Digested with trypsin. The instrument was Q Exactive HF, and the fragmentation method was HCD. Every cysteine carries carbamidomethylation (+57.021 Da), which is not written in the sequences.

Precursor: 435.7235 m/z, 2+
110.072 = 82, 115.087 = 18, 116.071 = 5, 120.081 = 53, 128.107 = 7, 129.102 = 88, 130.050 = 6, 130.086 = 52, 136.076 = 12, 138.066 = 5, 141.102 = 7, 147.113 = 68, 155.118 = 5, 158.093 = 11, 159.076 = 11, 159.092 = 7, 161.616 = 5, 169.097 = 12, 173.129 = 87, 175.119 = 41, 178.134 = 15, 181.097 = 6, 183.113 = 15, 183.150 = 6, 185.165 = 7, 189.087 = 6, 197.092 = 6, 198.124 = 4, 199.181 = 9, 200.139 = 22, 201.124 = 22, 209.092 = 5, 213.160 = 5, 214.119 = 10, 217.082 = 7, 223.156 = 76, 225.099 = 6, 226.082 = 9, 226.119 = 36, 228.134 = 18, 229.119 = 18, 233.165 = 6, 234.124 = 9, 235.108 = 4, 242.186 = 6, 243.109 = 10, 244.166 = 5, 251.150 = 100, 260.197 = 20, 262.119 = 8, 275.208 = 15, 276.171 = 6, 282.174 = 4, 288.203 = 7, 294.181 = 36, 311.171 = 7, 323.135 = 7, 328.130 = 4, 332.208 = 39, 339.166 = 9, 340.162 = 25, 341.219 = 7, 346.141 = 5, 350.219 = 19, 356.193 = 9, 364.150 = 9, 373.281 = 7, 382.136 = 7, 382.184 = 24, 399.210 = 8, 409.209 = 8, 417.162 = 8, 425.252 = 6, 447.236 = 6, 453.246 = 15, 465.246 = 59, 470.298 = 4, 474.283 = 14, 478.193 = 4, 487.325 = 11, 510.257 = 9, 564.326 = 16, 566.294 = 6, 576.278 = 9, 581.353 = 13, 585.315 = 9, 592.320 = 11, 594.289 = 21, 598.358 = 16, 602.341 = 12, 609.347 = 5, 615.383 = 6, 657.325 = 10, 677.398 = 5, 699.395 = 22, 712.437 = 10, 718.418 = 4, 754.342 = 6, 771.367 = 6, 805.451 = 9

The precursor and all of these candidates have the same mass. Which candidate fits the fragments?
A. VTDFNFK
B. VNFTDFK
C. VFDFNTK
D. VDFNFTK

B - VNFTDFK.

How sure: 0.99
Assignments: 120.081 -> imm F, 129.102 -> y(1)-H2O, 130.086 -> y(1)-NH3, 147.113 -> y(1), 197.092 -> b(2)-NH3, 214.119 -> b(2), 276.171 -> y(2)-H2O, 294.181 -> y(2), 409.209 -> y(3), 510.257 -> y(4), 657.325 -> y(5), 754.342 -> y(6)-NH3, 771.367 -> y(6)